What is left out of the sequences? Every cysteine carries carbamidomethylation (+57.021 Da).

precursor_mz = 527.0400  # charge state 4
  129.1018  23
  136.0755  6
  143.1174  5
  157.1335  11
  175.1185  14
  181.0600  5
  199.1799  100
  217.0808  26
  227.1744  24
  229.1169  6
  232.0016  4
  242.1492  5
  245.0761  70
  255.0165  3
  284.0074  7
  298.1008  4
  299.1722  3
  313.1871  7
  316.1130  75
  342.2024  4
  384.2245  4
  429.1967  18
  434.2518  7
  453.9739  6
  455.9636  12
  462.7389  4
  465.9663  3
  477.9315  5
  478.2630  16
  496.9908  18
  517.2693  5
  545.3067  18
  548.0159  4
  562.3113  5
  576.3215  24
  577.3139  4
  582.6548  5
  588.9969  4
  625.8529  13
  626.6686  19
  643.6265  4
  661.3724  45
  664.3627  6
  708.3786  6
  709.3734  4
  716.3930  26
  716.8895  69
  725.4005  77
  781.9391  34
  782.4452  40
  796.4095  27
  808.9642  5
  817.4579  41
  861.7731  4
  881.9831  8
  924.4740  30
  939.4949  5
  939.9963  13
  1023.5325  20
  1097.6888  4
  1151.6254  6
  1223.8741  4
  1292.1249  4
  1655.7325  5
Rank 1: LLDEAIQAVKVQSFQMKR at M+1 (90%)
Modifications: none; Chemical formula: C93H158N26O27S; Matched intensity: 83%; Bonds covered: 16 of 17; Protein: Vacuolar protein sorting-associated protein 35 (VPS35, Q96QK1); Protein positions: 15-32; Protein's organism: Homo sapiens; Precursor neutral mass: 2104.131 Da (M+1 peak); Order not shown by the fragments: M16-K17
Assigned peaks: 175.1185 y1 | 434.2518 y3 | 562.3113 y4 | 709.3734 y5 | 796.4095 y6 | 924.4740 y7 | 462.7389 y7(2+) | 1023.5325 y8 | 1151.6254 y9 | 576.3215 y9(2+) | 625.8529 y10(2+) | 661.3724 y11(2+) | 725.4005 y12(2+) | 781.9391 y13(2+) | 817.4579 y14(2+) | 545.3067 y14(3+) | 881.9831 y15(2+) | 939.4949 y16(2+) | 626.6686 y16(3+) | 664.3627 y17(3+) | 227.1744 b2 | 342.2024 b3 | 716.3930 y12-18(2+) | 716.8895 y12-17(2+) | 199.1799 a2 | 217.0808 int(DE-28) | 229.1169 int(LD) | 242.1492 int(IQ) | 245.0761 int(DE) | 298.1008 int(DEA-18) | 299.1722 int(QAV) | 313.1871 int(AIQ) | 316.1130 int(DEA) | 384.2245 int(AIQA) | 429.1967 int(LDEA) | 782.4452 y13(2+) 13C | 939.9963 y16(2+) 13C

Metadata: The sample was prepared from Homo sapiens. Protease for the digest: trypsin. Ion dissociation was performed by HCD.